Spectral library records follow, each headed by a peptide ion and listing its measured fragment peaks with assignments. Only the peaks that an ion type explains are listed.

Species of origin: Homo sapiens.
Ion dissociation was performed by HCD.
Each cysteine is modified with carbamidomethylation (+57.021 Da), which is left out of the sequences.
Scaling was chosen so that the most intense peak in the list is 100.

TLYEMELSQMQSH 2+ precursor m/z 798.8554
101.071 6 immonium Q
104.053 3 immonium M
110.072 6 immonium H
136.076 55 immonium Y
156.077 19 y1
187.144 100 a2
215.139 57 b2
216.098 6 int(SQ)
225.098 4 y2-H2O
233.095 4 int(EM-CO)
243.080 3 int(EM-H2O)
243.109 21 y2
243.132 4 int(EL)
249.160 4 int(LY-CO)
260.106 3 int(QM)
261.090 10 int(EM)
265.118 17 int(YE-CO)
277.155 4 int(LY)
293.113 40 int(YE)
347.138 3 int(SQM)
353.157 6 y3-H2O
354.140 8 y3-NH3
360.191 3 b3-H2O
371.167 14 y3
372.123 3 int(EME-H2O)
374.174 4 int(MEL)
378.202 15 b3
390.133 3 int(EME)
406.197 4 int(LYE)
424.153 8 int(YEM)
479.250 3 a4
489.235 4 b4-H2O
502.208 21 y4
507.245 13 b4
553.197 6 int(YEME)
612.256 4 y5-H2O
613.239 8 y5-NH3
620.276 3 b5-H2O
630.266 9 y5
638.285 4 b5
699.284 3 y6-H2O
700.273 3 y6-NH3
717.298 45 y6
749.316 4 b6-H2O
767.326 4 b6
830.383 29 y7
941.415 7 y8-H2O
959.425 26 y8
1072.453 2 y9-H2O
1073.441 3 y9-NH3
1090.465 34 y9
1201.498 6 y10-H2O
1219.508 20 y10
1365.551 3 y11-NH3
1382.572 22 y11
ID confidence: 0.99

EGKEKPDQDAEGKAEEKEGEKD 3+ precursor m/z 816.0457
186.124 37 int(GK)
240.134 35 int(KE-H2O)
258.144 10 int(KE)
262.139 55 y2
297.155 37 b3-H2O
315.166 20 b3
341.145 10 int(PDQ)
426.198 65 b4-H2O
444.208 61 b4
448.202 36 y4
456.171 12 int(PDQD)
505.232 11 b9-H2O^2
554.291 22 b5-H2O
572.303 25 b5
577.246 20 y5
581.781 13 y10^2
610.291 36 y11^2
656.252 10 int(PDQDAE)
697.828 13 b13-H2O^2
705.339 22 y6
710.333 21 y13^2
742.351 11 b14^2
742.855 13 b14^2 iso1
797.870 13 b15-H2O^2
810.040 66 parent-H2O^3
831.874 20 y15^2
834.383 24 y7
862.888 16 b16-NH3^2
871.394 39 b16^2
928.916 25 y17-H2O^2
937.914 100 y17^2
963.422 35 y8
1001.960 40 y18^2
1027.462 13 b9
1034.461 62 y9
1066.480 22 y19^2
1080.498 11 b10-H2O
1083.987 12 b20-H2O^2
1084.496 24 b20-H2O^2 iso1
1219.582 24 y11
1227.553 25 b11
1348.617 17 y12
ID confidence: 0.99

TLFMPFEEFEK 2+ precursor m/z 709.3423
102.055 10 immonium E
104.053 10 immonium M
120.081 74 immonium F
129.103 23 y1-H2O
130.086 16 y1-NH3
147.113 28 y1
187.144 100 a2
215.139 72 b2
245.129 6 int(PF)
362.207 38 b3
374.171 9 int(PFE)
423.224 8 y3
463.219 19 y7^2
503.214 11 int(PFEE)
552.271 7 y4
681.312 7 y5
828.376 8 y6
907.418 7 y7-H2O
925.431 85 y7
1056.472 20 y8
1203.543 30 y9
ID confidence: 0.99

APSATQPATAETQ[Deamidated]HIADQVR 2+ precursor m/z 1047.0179
141.102 6 a2
159.077 2 int(SA)
169.097 6 b2
175.119 8 y1
230.114 4 int(TQ)
238.119 7 b3-H2O
256.129 11 b3
283.140 3 int(ATQ-H2O)
299.172 3 a4
301.151 3 int(ATQ)
309.155 5 b4-H2O
327.166 10 b4
357.177 4 int(PSAT)
400.220 3 a5
402.246 18 y3
410.203 11 b5-H2O
428.213 10 b5
485.235 7 int(PSATQ)
517.274 4 y4
528.278 3 a6
538.262 20 b6-H2O
556.273 33 b6
588.310 12 y5
701.394 5 y6
724.365 3 b8
769.384 21 y14^2
824.409 5 y15-H2O^2
824.903 10 y15-NH3^2
833.411 4 y15^2
838.455 10 y7
883.937 4 y16^2
884.440 5 y16^2 iso1
919.455 4 y17^2
962.973 4 y18^2
967.497 4 y8
1011.499 8 y19^2
1025.498 3 b11
1038.013 13 parent-H2O^2
1068.545 9 y9
1197.589 10 y10
1268.625 13 y11
1369.673 12 y12
1392.636 2 b14
1440.707 7 y13
1505.723 3 b15
1519.752 2 y14-H2O
1520.744 4 y14-NH3
1537.762 100 y14
1648.800 4 y15-NH3
1665.822 7 y15
1691.789 3 b17
1766.866 5 y16
1924.940 2 y18
ID confidence: 0.99